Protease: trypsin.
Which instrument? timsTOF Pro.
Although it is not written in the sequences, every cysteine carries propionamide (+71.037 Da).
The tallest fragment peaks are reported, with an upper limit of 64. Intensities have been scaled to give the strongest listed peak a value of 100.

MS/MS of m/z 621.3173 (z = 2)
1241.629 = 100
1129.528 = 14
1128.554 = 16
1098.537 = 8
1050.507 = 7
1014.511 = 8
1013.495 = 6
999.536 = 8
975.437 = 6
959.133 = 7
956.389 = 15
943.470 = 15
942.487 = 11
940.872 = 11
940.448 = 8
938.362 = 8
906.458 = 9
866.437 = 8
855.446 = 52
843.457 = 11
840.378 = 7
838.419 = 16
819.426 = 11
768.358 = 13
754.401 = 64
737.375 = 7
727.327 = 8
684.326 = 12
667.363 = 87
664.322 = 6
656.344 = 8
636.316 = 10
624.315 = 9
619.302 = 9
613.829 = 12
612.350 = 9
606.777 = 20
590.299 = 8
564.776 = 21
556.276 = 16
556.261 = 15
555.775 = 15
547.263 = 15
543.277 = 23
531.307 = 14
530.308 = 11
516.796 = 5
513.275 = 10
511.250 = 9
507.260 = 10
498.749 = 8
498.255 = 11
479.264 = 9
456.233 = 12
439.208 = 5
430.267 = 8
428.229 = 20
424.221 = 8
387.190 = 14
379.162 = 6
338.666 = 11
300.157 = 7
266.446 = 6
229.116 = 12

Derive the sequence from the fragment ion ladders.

The precursor has m/z 621.3173 and charge 2+, which gives a neutral mass of 1240.620 Da.

y ladder as read from the C-terminus, with water plus a proton (19.018) as the base:
y? 530.308: +511.290 = a gap, left open
y? 667.363: +137.055 = H
y? 754.401: +87.038 = S
y? 855.446: +101.045 = T
y? 942.487: +87.041 = S
y? 1128.554: +186.067 = possibly W, or A + D, or E + G
Delta mass, final y ion to intact peptide (MH+): 113.07 = L/I

The b ladder begins at 1.007 (a proton) and is read from the N-terminus:
b2 229.116: +228.109 = possibly D + L/I, or E + V, or M + P
b3 300.157: +71.041 = A
b4 387.190: +87.033 = S
b? 840.378: +453.188 = a gap, left open
From the last b ion up to MH+ less water: 383.24 = a gap, left open

The complement of y 1128.554 lies 115.04 from b 229.116: D
The complement of y 530.308 lies 128.05 from b 840.378: Q

Combined: LDASTSHQ[383.24 Da]. These steps give only the mass of each gap. I and L are not distinguished.

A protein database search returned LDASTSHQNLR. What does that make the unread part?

The gap of 383.24 is NLR, calculated 383.228.
Whole peptide: calculated 1240.616 Da, measured 1240.620.

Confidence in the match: almost certain
Assignments:
| m/z | ion |
|---|---|
| 1241.629 | prec |
| 667.363 | y5 |
| 754.401 | y6 |
| 855.446 | y7 |
| 564.776 | y10^2+ |
| 428.229 | y7^2+ |
| 556.276 | y10-H2O^2+ 13C |
| 838.419 | y7-NH3 |
| 1128.554 | y10 |
| 556.261 | y10-NH3^2+ |
| 555.775 | y10-H2O^2+ |
| 387.190 | b4 |
| 229.116 | b2 |
| 530.308 | y4 |
| 942.487 | y8 |
| 498.255 | y9-H2O^2+ |
| 513.275 | y4-NH3 |
| 507.260 | y9^2+ |
| 498.749 | y9-NH3^2+ |
| 737.375 | y6-NH3 |
| 1050.507 | b10-NH3 |
| 840.378 | b8 |
| 300.157 | b3 |
| 1013.495 | y9 |